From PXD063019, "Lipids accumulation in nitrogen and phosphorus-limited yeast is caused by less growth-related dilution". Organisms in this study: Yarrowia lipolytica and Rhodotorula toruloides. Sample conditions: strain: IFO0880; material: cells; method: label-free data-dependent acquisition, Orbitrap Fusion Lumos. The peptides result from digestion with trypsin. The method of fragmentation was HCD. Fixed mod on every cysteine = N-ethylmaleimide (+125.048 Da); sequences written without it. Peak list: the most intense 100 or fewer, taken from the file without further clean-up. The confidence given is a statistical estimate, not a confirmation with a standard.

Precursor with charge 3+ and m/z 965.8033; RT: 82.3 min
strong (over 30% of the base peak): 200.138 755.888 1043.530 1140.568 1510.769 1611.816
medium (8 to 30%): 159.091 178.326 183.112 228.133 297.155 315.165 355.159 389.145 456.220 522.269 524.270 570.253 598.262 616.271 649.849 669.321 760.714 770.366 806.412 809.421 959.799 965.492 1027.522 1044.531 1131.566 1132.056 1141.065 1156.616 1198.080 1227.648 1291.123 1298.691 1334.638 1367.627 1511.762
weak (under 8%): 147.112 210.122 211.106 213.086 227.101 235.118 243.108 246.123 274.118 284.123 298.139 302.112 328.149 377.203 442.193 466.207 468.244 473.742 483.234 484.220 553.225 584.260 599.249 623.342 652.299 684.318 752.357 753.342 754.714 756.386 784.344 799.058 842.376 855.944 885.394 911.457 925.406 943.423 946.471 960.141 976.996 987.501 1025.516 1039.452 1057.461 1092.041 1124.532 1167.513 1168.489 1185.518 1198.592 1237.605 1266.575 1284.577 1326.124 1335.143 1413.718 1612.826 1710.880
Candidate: QVSWDPETNQVTPDAALPHWVFTEK (99%)
PTMs: none; Elemental formula: C132H191N33O41; Calculated monoisotopic mass: 2894.3875 Da; Intensity explained: 86%; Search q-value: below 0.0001; Measured neutral mass: 2894.388 Da; Specificity: one end was not made by the enzyme
Annotated peaks:
ion	m/z
y1	147.112
Imm-W	159.091
a2	200.138
b2-H2O	210.122
b2-NH3	211.106
DP internal	213.086
PE internal	227.101
b2	228.133
PH internal	235.118
NQ internal	243.108
SW-CO internal	246.123
SW internal	274.118
PDA internal	284.123
b3-H2O	297.155
b3-NH3	298.139
WD internal	302.112
b3	315.165
PET internal	328.149
PDAA internal	355.159
y3	377.203
SWD internal	389.145
PETN internal	442.193
PDAAL internal	468.244
y7++	473.742
b4-H2O	483.234
b4-NH3	484.220
y8++	522.269
y4	524.270
PETNQ internal	570.253
b5-H2O	598.262
b5-NH3	599.249
b5	616.271
y5	623.342
y11++	649.849
PETNQV internal	669.321
y13++	755.888
y13++ isotope	756.386
y14++	806.412
y6	809.421
b7	842.376
y15++	855.944
y16-NH3++	911.457
b8-H2O	925.406
b8	943.423
y7	946.471
parent-H2O+++	959.799
parent-H2O+++ isotope	960.141
y17++	976.996
y8-H2O	1025.516
y18++	1027.522
b9-H2O	1039.452
y8	1043.530
y8 isotope	1044.531
b9	1057.461
y19++	1092.041
y20-H2O++	1131.566
y20++	1140.568
y20++ isotope	1141.065
y9	1156.616
b10-H2O	1167.513
b10-NH3	1168.489
b10	1185.518
y21++	1198.080
y21++ isotope	1198.592
y10	1227.648
b11-H2O	1266.575
b11	1284.577
y22++	1291.123
y11	1298.691
y23-NH3++	1326.124
y23++	1334.638
y23++ isotope	1335.143
b12-H2O	1367.627
y12	1413.718
y13	1510.769
y13 isotope	1511.762
y14	1611.816
y14 isotope	1612.826
y15	1710.880